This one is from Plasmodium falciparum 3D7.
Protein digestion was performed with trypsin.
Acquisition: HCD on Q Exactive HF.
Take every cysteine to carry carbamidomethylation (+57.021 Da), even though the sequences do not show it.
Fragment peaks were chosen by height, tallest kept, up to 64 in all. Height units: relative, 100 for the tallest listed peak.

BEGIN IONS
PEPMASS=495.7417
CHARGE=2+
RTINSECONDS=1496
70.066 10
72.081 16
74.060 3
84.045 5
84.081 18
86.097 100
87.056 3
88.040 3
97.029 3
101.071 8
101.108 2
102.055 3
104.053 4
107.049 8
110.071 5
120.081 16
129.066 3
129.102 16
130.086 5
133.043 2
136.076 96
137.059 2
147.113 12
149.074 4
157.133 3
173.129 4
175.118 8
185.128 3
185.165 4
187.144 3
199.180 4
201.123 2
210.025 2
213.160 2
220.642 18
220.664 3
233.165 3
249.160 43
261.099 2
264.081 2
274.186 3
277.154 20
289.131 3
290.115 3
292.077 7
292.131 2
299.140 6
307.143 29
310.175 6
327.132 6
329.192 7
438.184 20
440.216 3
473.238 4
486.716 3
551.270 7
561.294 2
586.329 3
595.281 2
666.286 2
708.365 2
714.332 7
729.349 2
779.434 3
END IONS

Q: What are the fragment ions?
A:
147.113 → y(1) +K
307.143 → y(2) +C
438.184 → y(3) +M
551.270 → y(4) +I
714.332 → y(5) +Y
277.154 → b(2) +LY
440.216 → b(3) +Y
129.102 → y(1)-H2O
130.086 → y(1)-NH3
289.131 → y(2)-H2O
290.115 → y(2)-NH3
249.160 → a(2)
264.081 → MC-CO internal
292.077 → MC internal
299.140 → YY-CO internal
327.132 → YY internal
84.081 → K-NH3 immonium
86.097 → L/I immonium
101.108 → K immonium
104.053 → M immonium
133.043 → C(cam) immonium
136.076 → Y immonium

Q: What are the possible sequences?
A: LYYIMCK, very high

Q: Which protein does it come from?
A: Coatomer subunit beta, putative (PF3D7_1429800, Q8ILG6), residues 461 to 467.

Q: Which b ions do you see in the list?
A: b2 and b3.

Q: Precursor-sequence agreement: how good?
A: Theory gives m/z 495.7430; the error is then -2.6 ppm.

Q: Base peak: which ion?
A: The signal at m/z 86.097 is annotated L/I immonium: the immonium ion of leucine or isoleucine.